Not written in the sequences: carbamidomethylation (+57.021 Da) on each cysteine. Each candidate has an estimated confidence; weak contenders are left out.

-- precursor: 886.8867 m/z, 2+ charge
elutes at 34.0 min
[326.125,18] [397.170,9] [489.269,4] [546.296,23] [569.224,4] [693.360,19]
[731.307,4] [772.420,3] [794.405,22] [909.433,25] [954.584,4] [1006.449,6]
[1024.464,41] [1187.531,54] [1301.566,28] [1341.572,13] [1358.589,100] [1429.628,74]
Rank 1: EDVAGNYDDTFGDVQK (prob. 99%)
Molecular formula: C75H109N19O31; Monoisotopic mass: 1771.7537 Da; Precursor error: +2.9 ppm; Explained intensity: 95%; Precursor neutral mass: 1771.759 Da
Peak annotations: 489.269 y4; 546.296 y5; 693.360 y6; 794.405 y7; 909.433 y8; 1024.464 y9; 1187.531 y10; 1301.566 y11; 1358.589 y12; 1429.628 y13; 1006.449 y9-H2O; 1341.572 y12-NH3; 397.170 b4-H2O; 569.224 b6-NH3; 731.307 b7-H2O

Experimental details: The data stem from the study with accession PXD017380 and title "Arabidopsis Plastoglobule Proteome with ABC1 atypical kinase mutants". Taxonomy: Arabidopsis thaliana. Recorded for this sample: strain: Col-0; time: 2.5 weeks growth; medium: soil, 16 hour photoperiod. enzyme=trypsin. The peptides were measured on Q Exactive.